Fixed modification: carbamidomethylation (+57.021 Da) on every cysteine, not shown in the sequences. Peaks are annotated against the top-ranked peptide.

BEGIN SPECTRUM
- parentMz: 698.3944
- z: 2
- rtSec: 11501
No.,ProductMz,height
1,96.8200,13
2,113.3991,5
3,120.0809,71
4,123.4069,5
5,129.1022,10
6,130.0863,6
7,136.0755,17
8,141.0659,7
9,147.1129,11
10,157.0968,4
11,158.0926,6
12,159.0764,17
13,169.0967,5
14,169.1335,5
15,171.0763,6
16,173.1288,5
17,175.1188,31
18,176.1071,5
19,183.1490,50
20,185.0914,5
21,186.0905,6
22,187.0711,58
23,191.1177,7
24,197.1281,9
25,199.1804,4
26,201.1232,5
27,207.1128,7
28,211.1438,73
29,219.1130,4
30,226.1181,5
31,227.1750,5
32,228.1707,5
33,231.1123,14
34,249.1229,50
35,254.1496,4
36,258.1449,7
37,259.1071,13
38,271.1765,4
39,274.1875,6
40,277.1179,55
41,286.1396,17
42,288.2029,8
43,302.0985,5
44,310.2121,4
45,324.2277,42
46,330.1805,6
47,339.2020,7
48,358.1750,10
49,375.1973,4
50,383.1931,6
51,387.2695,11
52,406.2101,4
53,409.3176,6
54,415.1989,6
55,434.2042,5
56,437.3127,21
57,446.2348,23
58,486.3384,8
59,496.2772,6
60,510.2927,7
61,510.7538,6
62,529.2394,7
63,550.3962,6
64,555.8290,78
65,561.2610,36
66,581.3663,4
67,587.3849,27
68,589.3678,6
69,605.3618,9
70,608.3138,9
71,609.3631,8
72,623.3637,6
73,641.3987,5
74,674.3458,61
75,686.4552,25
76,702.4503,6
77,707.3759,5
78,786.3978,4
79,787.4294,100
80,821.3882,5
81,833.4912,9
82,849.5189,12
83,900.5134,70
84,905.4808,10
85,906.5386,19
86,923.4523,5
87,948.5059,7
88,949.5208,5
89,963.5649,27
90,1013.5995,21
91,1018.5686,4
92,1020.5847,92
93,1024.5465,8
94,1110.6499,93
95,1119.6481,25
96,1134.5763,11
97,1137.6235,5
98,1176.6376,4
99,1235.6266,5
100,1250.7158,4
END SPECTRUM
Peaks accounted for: 158.0926 [y1-NH3+], 159.0764 [a2+], 175.1188 [y1+], 187.0711 [b2+], 258.1449 [a3+], 286.1396 [b3+], 310.2121 [VPL internal], 324.2277 [PLI internal], 358.1750 [y3-NH3+], 375.1973 [y3+], 383.1931 [b4+], 437.3127 [PLIL internal], 446.2348 [y4+], 496.2772 [b5+], 550.3962 [PLILI internal], 555.8290 [y10++], 561.2610 [y5+], 581.3663 [a6+], 605.3618 [y11++], 609.3631 [b6+], 674.3458 [y6+], 787.4294 [y7+], 900.5134 [y8+], 1013.5995 [y9+], 1110.6499 [y10+]
Best hit: GEVPLILIDAAER (prob. 99%)
Modifications: none; Calculated monoisotopic mass: 1394.7769 Da; Precursor error: -1.9 ppm; Share of listed intensity explained: 44%; Bond coverage: 10 of 12; Neutral mass: 1394.774 Da
Probably co-isolated: EFVGGGYVTVLVR, charge 2, m/z 698.39; its peaks: 274.1875 [y2+], 277.1179 [b2+], 387.2695 [y3+], 486.3384 [y4+], 587.3849 [y5+], 686.4552 [y6+], 849.5189 [y7+], 906.5386 [y8+], 963.5649 [y9+], 1020.5847 [y10+], 1119.6481 [y11+]

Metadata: The sample: organism: Synechococcus; treatment: cyanophage infection. Cleaved with trypsin. Precursors were fragmented using HCD; instrument: Q Exactive.